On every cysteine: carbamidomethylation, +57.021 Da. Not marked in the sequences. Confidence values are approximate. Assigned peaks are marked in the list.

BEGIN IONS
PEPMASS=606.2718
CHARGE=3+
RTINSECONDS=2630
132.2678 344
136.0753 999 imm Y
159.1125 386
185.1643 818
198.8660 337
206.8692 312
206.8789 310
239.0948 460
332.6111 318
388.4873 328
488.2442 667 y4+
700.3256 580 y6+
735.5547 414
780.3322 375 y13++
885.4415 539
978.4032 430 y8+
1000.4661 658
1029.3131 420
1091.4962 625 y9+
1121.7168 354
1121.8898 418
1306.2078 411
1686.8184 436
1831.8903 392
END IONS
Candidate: ASVSDEHIDYPDSPER, 90%
Modified residues: none | Formula: C76H113N21O31 | Explained intensity: 32% | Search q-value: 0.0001 | From protein: Tripartite motif containing 25 (trim25, A0A671TFY1) | Location: 481-496 | Precursor neutral mass: 1815.794 Da | Residues the ladder does not order: A1-V3, S4-H7, D9-Y10, P11-D12, S13-R16

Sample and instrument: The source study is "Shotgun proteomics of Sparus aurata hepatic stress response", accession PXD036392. The sample was taken from Sparus aurata. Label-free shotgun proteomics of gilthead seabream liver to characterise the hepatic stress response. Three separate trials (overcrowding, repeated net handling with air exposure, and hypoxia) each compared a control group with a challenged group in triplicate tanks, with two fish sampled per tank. Sample conditions: material: liver; trial: overcrowding; time: 54 days. enzyme=trypsin. Instrument | Q Exactive.